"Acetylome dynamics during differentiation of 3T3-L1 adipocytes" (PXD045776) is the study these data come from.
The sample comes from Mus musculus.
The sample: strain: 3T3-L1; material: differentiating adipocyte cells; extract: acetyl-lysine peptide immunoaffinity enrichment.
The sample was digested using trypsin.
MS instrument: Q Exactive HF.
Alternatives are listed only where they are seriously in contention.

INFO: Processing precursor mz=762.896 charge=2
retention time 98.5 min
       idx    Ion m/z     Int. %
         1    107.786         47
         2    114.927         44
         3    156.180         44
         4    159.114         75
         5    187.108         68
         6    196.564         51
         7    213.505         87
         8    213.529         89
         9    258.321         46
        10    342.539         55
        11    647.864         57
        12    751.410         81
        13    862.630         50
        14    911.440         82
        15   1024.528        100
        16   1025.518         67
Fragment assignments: {"y7": 751.410, "y8 +C[Carbamidomethyl]": 911.440, "y9 +I": 1024.528, "b2 +SV": 187.108, "a2": 159.114}
Putative peptide: SVSNIIC[Carbamidomethyl]SVVFGSR
Estimated probability: 90%
Calculated monoisotopic mass: 1523.7766 Da
Taxon: Mus musculus
Neutral mass: 1523.777 Da
Order taken from the database: S1-V2, S3-I5, S8-R14